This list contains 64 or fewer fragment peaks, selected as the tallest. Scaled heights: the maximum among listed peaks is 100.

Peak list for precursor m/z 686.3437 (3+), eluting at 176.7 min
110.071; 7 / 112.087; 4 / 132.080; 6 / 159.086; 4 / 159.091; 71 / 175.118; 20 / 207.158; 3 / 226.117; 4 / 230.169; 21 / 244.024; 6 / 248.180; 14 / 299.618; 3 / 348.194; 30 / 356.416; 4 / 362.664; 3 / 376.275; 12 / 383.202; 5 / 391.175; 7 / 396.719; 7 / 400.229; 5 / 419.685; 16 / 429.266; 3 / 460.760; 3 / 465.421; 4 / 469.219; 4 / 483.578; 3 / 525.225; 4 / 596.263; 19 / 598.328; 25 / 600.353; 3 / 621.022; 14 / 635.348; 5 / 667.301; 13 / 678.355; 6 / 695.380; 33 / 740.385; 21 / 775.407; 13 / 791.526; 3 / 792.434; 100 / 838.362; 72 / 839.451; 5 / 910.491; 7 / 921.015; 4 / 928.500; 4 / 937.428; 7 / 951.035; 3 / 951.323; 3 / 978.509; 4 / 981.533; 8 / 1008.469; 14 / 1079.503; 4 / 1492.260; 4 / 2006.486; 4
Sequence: [+229.1629]-S[+79.9663]GAAAGGGVAAWPPPTPQR
Match confidence: 0.99
Mods: a TMT 6/10/11-plex tag on the N-terminus and phosphorylation on S1
Monoisotopic mass: 2056.0094 Da
Matched intensity: 78%
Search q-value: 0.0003
Taxon: Chlamydomonas reinhardtii
Measured neutral mass: 2056.009 Da
Matched peaks: 175.118 is y1 | 400.229 is y3 | 598.328 is y5 | 695.380 is y6 | 348.194 is y6^2+ | 792.434 is y7 | 396.719 is y7^2+ | 978.509 is y8 | 525.225 is b3 | 596.263 is b4 | 667.301 is b5 | 838.362 is b8 | 937.428 is b9 | 1008.469 is b10 | 1079.503 is b11 | 383.202 is y3-NH3 | 678.355 is y6-NH3 | 775.407 is y7-NH3 | 740.385 is b8-H3PO4 | 839.451 is b9-H3PO4 | 910.491 is b10-H3PO4 | 981.533 is b11-H3PO4 | 226.117 is internal-PQ | 112.087 is imm R-NH3 | 159.091 is imm W | 230.169 is cleaved tag

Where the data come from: Sample source (organism): Chlamydomonas reinhardtii. Conditions of this sample: method: TMT 6-plex, Q Exactive Plus. Digestion: trypsin. Fragmentation = HCD.